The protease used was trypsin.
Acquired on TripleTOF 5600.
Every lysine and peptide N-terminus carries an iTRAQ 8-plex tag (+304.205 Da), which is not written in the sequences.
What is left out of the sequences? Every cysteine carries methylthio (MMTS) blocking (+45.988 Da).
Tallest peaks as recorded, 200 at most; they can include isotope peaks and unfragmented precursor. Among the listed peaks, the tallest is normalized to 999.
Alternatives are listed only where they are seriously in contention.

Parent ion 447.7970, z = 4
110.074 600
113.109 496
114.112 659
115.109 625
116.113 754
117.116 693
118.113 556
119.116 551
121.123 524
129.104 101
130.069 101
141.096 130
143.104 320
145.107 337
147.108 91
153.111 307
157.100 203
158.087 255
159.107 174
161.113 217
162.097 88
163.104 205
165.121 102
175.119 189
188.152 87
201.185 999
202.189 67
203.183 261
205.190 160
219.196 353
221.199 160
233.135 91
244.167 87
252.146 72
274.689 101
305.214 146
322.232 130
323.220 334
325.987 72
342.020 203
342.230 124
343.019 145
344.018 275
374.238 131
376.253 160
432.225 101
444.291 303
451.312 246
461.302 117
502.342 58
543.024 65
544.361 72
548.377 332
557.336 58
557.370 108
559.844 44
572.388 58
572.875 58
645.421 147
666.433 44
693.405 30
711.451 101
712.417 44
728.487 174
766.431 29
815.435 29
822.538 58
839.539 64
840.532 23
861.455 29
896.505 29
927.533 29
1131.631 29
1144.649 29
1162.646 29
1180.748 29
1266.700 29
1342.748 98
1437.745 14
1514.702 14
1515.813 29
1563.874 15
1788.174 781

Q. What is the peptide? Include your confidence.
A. RLHKPPK
Confidence in the match: 0.90
Lower-ranked matches: none found

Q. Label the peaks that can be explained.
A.
ion	m/z
imm(H)	110.074
tag reporter	113.109
tag reporter	114.112
tag reporter	115.109
tag reporter	116.113
tag reporter	117.116
tag reporter	118.113
tag reporter	119.116
y2^2	274.689
intact tag	305.214
y3^2	323.220
y1	451.312
y2	548.377
b2-NH3	557.370
b4^2	572.388
y3	645.421
b3	711.451
prec	1788.174